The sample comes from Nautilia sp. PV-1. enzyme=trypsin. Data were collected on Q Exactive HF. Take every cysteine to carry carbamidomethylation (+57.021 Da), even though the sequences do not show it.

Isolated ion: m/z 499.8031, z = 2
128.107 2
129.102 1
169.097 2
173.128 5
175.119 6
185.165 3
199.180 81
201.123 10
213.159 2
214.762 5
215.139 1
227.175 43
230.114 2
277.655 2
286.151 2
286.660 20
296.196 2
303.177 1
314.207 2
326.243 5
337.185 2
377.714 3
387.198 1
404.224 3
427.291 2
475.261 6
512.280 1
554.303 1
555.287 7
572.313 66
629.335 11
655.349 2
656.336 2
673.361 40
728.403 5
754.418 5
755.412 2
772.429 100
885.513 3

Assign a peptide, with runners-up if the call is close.
LIVTPATQR
Match confidence: high

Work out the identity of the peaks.
175.119: y1, 303.177: y2, 404.224: y3, 475.261: y4, 572.313: y5, 286.660: y5 2+, 673.361: y6, 337.185: y6 2+, 772.429: y7, 885.513: y8, 227.175: b2, 326.243: b3, 427.291: b4, 286.151: y2-NH3, 387.198: y3-NH3, 554.303: y5-H2O, 555.287: y5-NH3, 277.655: y5-H2O 2+, 655.349: y6-H2O, 656.336: y6-NH3, 754.418: y7-H2O, 377.714: y7-H2O 2+, 199.180: a2, 169.097: internal PA, 173.128: internal VT-CO, 185.165: internal IV-CO, 201.123: internal VT, 213.159: internal IV, 230.114: internal TQ, 296.196: internal IVT-H2O, 314.207: internal IVT

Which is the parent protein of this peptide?
3-isopropylmalate dehydratase large subunit (leuC, B9L6Y8, Nautilia profundicola), residues 332 to 340.

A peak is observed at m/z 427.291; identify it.
The peak at m/z 427.291 is assigned to b4, which represents the first 4 residues (LIVT), charge 1+.

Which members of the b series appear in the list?
b2, b3 and b4.

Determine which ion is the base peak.
The identity of the m/z 772.429 peak is y7: the last 7 residues (VTPATQR), charge 1+.